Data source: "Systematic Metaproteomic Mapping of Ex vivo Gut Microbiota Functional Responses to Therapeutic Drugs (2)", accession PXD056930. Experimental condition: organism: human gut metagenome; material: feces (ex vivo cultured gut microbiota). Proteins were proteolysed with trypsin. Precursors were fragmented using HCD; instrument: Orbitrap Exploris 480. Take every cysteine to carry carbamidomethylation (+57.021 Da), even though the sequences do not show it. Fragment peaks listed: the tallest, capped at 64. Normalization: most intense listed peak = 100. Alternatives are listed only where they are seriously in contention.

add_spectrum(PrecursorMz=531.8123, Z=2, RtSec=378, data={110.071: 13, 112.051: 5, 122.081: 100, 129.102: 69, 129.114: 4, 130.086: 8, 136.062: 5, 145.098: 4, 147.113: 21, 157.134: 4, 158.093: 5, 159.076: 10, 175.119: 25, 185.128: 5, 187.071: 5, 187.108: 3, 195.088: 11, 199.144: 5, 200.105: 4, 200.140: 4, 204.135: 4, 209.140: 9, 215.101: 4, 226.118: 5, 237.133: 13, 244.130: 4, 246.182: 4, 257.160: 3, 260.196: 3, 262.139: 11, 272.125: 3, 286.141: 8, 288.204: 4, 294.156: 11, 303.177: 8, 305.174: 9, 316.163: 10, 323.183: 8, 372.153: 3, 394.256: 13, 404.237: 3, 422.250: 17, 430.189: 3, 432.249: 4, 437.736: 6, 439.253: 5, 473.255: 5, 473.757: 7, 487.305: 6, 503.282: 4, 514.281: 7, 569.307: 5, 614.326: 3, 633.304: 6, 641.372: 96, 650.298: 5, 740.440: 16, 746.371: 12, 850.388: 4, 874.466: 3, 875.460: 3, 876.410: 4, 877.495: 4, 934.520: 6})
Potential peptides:
  KGHVPAAQVR	confident, 99%
Molecular formula: C46H79N17O12; Calculated monoisotopic mass: 1061.6094 Da; Matched intensity: 35%; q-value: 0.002
Matched peaks:
m/z 641.372: y6
m/z 175.119: y1
m/z 422.250: b4
m/z 740.440: y7
m/z 394.256: a4
m/z 110.071: Imm-H
m/z 294.156: internal GHV
m/z 305.174: b3-H2O
m/z 323.183: b3
m/z 934.520: y9
m/z 158.093: y1-NH3
m/z 439.253: y8 2+
m/z 129.114: Imm-R
m/z 877.495: y8
m/z 257.160: y2-NH3
m/z 404.237: b4-H2O